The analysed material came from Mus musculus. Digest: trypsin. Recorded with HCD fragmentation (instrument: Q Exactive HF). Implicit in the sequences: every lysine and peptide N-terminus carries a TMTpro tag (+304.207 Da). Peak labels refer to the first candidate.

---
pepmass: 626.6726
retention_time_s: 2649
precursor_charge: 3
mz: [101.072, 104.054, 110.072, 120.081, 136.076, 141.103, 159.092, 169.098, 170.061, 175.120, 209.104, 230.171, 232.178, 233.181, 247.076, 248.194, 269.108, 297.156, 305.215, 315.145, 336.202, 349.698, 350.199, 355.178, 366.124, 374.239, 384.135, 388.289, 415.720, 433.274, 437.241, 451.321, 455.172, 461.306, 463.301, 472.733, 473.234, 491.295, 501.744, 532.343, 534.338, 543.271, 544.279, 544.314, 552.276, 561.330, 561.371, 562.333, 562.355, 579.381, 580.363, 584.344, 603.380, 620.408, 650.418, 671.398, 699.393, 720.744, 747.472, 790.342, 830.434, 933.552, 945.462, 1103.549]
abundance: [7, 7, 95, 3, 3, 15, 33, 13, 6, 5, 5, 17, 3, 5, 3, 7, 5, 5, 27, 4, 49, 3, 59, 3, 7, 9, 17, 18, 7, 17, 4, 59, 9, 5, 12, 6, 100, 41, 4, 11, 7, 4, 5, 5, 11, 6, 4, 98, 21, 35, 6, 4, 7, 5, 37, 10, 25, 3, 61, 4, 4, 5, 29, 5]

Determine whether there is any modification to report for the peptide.
No modifications to list.

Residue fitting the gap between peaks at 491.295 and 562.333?
A residue mass of 71.037, that of alanine (A), matches the observed gap of 71.038.

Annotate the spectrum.
451.321: y(1) +K
579.381: y(2) +Q
650.418: y(3) +A
747.472: y(4) +P
374.239: y(4)++
933.552: y(5) +W
491.295: b(1) +W
562.333: b(2) +A
699.393: b(3) +H
350.199: b(3)++
830.434: b(4) +M
415.720: b(4)++
945.462: b(5) +D
473.234: b(5)++
561.371: y(2)-H2O
562.355: y(2)-NH3
463.301: a(1)
534.338: a(2)
671.398: a(3)
141.103: internal-PA-CO
169.098: internal-PA
209.104: internal-AH
247.076: internal-MD
269.108: internal-HM
297.156: internal-PAQ
355.178: internal-WPA
384.135: internal-HMD
455.172: internal-AHMD
101.072: immonium Q
104.054: immonium M
110.072: immonium H
159.092: immonium W
305.215: whole tag

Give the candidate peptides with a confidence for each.
WAHMDWPAQK
Probability: 99%

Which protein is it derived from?
Perilipin-5 (Plin5, Q8BVZ1), residues 422 to 431.

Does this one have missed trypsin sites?
There are none.